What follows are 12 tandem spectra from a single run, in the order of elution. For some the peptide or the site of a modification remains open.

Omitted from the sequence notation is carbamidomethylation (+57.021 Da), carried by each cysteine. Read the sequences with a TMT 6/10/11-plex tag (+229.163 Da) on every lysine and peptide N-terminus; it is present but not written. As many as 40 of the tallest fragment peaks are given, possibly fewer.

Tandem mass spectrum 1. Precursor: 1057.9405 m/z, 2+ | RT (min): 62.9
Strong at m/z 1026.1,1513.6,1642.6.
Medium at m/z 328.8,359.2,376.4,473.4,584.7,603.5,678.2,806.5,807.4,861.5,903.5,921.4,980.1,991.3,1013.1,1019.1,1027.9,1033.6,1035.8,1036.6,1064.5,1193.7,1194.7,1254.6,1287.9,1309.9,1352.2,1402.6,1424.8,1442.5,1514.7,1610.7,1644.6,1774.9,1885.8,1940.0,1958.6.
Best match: CDGEDDCGDGSDEPK picked at isotope +1
Chance of being right: 0.85
Close rivals: none
What each peak is: 376.4 is y1, 473.4 is y2, 806.5 is b5, 807.4 is b5 iso1, 861.5 is y6, 903.5 is b6-H2O, 921.4 is b6, 1033.6 is y8, 1064.5 is b7-NH3, 1193.7 is y9

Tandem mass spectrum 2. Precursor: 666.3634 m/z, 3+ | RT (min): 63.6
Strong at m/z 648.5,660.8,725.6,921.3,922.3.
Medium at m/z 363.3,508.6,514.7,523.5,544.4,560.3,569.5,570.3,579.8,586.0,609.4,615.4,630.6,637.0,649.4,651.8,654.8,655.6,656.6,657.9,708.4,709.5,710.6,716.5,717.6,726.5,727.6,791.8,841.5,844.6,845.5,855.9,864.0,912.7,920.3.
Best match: SVQATQNSQVPAERPR
Chance of being right: 0.80
Close rivals: none
What each peak is: 363.3 is y6++, 523.5 is b8++, 544.4 is b3, 615.4 is b4, 637.0 is b10++, 716.5 is b5, 717.6 is b5 iso1, 725.6 is y6, 726.5 is y6 iso1, 791.8 is y14++, 844.6 is b6

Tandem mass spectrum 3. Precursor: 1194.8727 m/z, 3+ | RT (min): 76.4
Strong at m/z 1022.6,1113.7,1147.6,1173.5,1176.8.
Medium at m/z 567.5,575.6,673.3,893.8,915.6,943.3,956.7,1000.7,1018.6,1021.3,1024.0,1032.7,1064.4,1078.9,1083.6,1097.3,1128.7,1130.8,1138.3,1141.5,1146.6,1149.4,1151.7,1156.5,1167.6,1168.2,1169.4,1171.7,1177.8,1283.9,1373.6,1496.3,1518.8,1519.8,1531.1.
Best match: TAM[Oxidation]STPHVAEPAENEHDEQDENGAEASAELR picked at isotope +2
Chance of being right: 0.50
Close rivals: TAM[Oxidation]STPHVAEPAEN[Deamidated]EHDEQDENGAEASAELR picked at isotope +1 0.05
A deamidated peptide is hard to tell from a heavier isotope of the unmodified one.
What each peak is (best match): 893.8 is b22+++, 1141.5 is b9, 1146.6 is y11, 1151.7 is b19-H2O++, 1156.5 is y21++, 1518.8 is y14

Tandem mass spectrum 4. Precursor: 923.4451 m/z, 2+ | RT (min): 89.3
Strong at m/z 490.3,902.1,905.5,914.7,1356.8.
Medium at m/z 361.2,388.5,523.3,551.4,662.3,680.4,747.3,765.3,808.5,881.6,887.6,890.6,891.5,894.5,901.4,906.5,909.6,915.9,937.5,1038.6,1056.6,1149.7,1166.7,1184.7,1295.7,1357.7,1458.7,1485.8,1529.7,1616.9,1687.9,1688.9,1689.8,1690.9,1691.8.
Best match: SAYEQTFQGDESVR
Chance of being right: 0.99
Close rivals: none
What each peak is: 361.2 is y3, 388.5 is b2, 490.3 is y4, 523.3 is a3, 551.4 is b3, 662.3 is y6 or b4-H2O, 680.4 is b4, 765.3 is y13++, 808.5 is b5, 881.6 is a6, 891.5 is b6-H2O, 909.6 is b6, 914.7 is p-H2O++, 937.5 is y8, 1038.6 is y9, 1056.6 is b7, 1149.7 is y10-NH3, 1166.7 is y10, 1184.7 is b8, 1295.7 is y11, 1356.8 is b10, 1357.7 is b10 iso1, 1458.7 is y12, 1485.8 is b11, 1529.7 is y13

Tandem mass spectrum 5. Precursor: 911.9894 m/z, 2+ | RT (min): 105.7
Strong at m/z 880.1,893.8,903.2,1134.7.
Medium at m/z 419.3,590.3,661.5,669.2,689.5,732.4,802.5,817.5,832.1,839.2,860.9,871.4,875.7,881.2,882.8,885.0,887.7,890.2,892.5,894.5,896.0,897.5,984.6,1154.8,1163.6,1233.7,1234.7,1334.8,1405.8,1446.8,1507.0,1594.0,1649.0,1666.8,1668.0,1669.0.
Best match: STATVQICSGSVNLR picked at isotope +1
Chance of being right: 0.85
Close rivals: none
What each peak is: 590.3 is b4, 661.5 is a5, 689.5 is b5, 732.4 is y7, 817.5 is b6, 892.5 is y8

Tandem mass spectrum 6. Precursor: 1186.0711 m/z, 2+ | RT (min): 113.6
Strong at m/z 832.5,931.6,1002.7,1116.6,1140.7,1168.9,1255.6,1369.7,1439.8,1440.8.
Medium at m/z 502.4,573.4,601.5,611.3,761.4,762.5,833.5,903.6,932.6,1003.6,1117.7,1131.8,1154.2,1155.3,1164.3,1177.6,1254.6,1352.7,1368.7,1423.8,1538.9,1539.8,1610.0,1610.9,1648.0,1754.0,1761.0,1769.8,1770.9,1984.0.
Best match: GTNVCAVAN[Deamidated]GGCQQLCLYR
Chance of being right: 0.65
Close rivals: GTNVCAVANGGCQQLCLYR picked at isotope +1 0.20
A deamidated peptide is hard to tell from a heavier isotope of the unmodified one.
What each peak is (best match): 502.4 is b3, 573.4 is a4, 601.5 is b4, 611.3 is y4, 761.4 is b5, 762.5 is b5 iso1, 832.5 is b6, 833.5 is b6 iso1, 903.6 is a7, 931.6 is b7, 932.6 is b7 iso1, 1002.7 is b8, 1003.6 is b8 iso1, 1140.7 is y8, 1254.6 is y10, 1352.7 is y11-NH3, 1369.7 is y11, 1440.8 is y12, 1539.8 is y13, 1610.9 is y14, 1648.0 is b14, 1761.0 is b15, 1770.9 is y15, 1984.0 is y17

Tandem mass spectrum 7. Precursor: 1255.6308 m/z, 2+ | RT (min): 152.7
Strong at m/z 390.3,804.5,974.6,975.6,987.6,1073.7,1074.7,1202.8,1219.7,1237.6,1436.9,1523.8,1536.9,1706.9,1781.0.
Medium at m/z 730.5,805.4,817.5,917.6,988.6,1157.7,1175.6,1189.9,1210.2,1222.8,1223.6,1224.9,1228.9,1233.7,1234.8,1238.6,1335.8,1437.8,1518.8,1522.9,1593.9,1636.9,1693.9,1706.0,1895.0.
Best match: VASENSGLSTCTVGLWIDAGSR picked at isotope +1
Chance of being right: 0.99
Close rivals: none
What each peak is: 390.3 is y4, 730.5 is b5, 804.5 is y7, 817.5 is b6, 917.6 is y8, 974.6 is y9, 975.6 is y9 iso1, 987.6 is b8, 988.6 is b8 iso1, 1073.7 is y10, 1074.7 is b9, 1157.7 is b10-H2O, 1175.6 is b10, 1335.8 is b11, 1436.9 is b12, 1437.8 is b12 iso1, 1518.8 is b13-NH3, 1522.9 is y14, 1706.0 is b15

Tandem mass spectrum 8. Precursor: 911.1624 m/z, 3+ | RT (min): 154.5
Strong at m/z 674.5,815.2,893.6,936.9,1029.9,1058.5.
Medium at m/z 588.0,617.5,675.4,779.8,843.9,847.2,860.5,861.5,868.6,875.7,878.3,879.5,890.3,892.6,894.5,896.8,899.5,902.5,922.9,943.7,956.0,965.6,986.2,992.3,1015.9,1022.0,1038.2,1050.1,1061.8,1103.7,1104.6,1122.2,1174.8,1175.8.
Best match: DKEETLPLEDGWWGPGSK
Chance of being right: 0.70
Close rivals: none
What each peak is: 588.0 is b6++, 617.5 is y4, 779.8 is y12++, 815.2 is b10++, 843.9 is b11++, 860.5 is y6, 936.9 is b12++, 943.7 is b4-NH3, 1015.9 is y16++, 1029.9 is b13++, 1058.5 is b14++, 1061.8 is b5, 1103.7 is y8, 1174.8 is b6, 1175.8 is b6 iso1

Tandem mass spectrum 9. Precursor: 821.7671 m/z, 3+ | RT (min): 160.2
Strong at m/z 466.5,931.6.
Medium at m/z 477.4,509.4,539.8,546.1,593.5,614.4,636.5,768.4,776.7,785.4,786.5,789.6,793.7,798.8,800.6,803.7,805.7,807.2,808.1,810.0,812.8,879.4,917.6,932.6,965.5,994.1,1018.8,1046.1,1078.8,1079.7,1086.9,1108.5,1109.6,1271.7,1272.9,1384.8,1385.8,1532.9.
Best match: TYVGPMTEYLFPGYHTK picked at isotope +1
Chance of being right: 0.90
Close rivals: none
What each peak is: 466.5 is y6++ or a2, 477.4 is y2, 539.8 is y7++, 546.1 is b8-H2O++, 593.5 is b3, 614.4 is y3, 636.5 is b9++, 931.6 is y6, 932.6 is y6 iso1, 1078.8 is y7, 1079.7 is y7 iso1, 1108.5 is b8, 1109.6 is b8 iso1, 1271.7 is b9, 1384.8 is b10

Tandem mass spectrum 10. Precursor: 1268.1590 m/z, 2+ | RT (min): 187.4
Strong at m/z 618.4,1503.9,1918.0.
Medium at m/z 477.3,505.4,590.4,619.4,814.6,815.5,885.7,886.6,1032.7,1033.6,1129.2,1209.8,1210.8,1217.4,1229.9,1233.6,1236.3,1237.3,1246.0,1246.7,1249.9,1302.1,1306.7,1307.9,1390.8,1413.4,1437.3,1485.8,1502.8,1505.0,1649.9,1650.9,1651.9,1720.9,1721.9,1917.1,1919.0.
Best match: QFLPVAFPVGNAFSYYQSNR picked at isotope +1
Chance of being right: 0.90
Close rivals: none
What each peak is: 477.3 is a2, 505.4 is b2, 590.4 is a3, 618.4 is b3, 619.4 is b3 iso1, 814.6 is b5, 815.5 is b5 iso1, 885.7 is b6, 886.6 is b6 iso1, 1032.7 is b7, 1306.7 is y11, 1485.8 is y13-NH3, 1502.8 is y13, 1649.9 is y14, 1720.9 is y15, 1917.1 is y17

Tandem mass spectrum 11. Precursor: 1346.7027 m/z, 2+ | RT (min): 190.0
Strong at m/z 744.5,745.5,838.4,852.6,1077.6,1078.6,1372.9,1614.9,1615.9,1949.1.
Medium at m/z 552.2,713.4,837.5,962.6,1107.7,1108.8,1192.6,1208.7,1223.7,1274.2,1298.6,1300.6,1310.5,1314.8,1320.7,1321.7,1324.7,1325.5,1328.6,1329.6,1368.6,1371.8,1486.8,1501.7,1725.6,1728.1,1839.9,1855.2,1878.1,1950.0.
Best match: SQALDAFDGADYTAAITFLDK picked at isotope +1
Chance of being right: 0.90
Close rivals: none
What each peak is: 744.5 is b5, 852.6 is y5, 962.6 is b7, 1077.6 is b8, 1078.6 is b8 iso1, 1107.7 is y8, 1108.8 is y8 iso1, 1208.7 is y9, 1320.7 is b11, 1371.8 is y10, 1486.8 is y11, 1614.9 is y13, 1615.9 is y13 iso1, 1839.9 is b16

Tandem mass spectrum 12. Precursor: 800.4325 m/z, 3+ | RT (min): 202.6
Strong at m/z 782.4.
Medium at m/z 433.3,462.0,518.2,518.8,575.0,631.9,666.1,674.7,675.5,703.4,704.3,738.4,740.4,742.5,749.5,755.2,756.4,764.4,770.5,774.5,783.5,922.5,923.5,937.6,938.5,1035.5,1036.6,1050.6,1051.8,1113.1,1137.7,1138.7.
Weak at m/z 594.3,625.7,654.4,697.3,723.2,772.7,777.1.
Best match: YAVCAAGILLSIYAYHVER picked at isotope +1
Chance of being right: 0.99
Close rivals: none
What each peak is: 575.0 is b9++, 666.1 is b11-H2O++, 703.4 is y5, 774.5 is y6, 922.5 is b7, 923.5 is b7 iso1, 937.6 is y7, 938.5 is y7 iso1, 1035.5 is b8, 1036.6 is b8 iso1, 1050.6 is y8, 1137.7 is y9

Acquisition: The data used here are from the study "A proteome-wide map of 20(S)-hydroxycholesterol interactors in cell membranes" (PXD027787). Taxon: Mus musculus. Biotinylated probe pulldowns from NIH3T3 cell lysates; on-bead reduction, alkylation and trypsin digestion; C18 stage-tip desalting; TMT6/TMT10 labelling or label-free; Orbitrap Eclipse with real-time search and Q Exactive HF. Experimental condition: strain: NIH3T3; material: cell lysate; extract: biotinylated 20(S)-hydroxycholesterol probe pulldown; method: TMT10plex labelling, real-time search. The enzyme used for digestion was trypsin. Method used for fragmentation: CID. MS2 resolution: low (0.5 m/z tolerance).